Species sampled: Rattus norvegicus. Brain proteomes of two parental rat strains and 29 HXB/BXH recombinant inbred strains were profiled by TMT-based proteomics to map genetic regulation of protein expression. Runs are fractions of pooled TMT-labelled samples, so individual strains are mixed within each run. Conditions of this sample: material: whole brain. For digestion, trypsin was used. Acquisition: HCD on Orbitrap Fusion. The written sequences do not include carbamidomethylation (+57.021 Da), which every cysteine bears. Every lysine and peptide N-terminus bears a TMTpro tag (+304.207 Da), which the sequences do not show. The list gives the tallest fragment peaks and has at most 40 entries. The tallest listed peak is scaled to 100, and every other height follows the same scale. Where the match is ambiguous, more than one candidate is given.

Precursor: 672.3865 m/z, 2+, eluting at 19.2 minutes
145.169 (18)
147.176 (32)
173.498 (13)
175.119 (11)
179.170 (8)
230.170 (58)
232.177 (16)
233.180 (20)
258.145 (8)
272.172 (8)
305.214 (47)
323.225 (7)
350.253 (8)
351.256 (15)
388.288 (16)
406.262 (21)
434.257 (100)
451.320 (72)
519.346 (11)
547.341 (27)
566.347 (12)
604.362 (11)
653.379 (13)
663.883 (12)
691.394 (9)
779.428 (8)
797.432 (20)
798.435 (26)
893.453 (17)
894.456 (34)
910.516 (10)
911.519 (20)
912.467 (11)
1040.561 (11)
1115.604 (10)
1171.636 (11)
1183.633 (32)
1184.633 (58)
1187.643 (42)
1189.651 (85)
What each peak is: 258.145 = IGS internal; 305.214 = cleaved tag; 406.262 = a1; 434.257 = b1; 451.320 = y1; 519.346 = a2; 547.341 = b2; 566.347 = y2; 604.362 = b3; 653.379 = y3; 691.394 = b4; 779.428 = y5-18; 797.432 = y5; 893.453 = b6; 910.516 = y6
Best match: EIGSSDK
Assignment confidence: 99%
Close rivals: none found
Modifications: only the fixed ones
Molecular formula: C45[13C]14H100N10[15N]4O20
Monoisotopic mass: 1342.7589 Da
Precursor mass error: -0.4 ppm
Intensity explained: 40%
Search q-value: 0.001
From protein: Polyribonucleotide nucleotidyltransferase 1, mitochondrial (Pnpt1, G3V6G7)
Protein's organism: Rattus norvegicus
Neutral mass: 1342.758 Da
Stretches of unproven order: none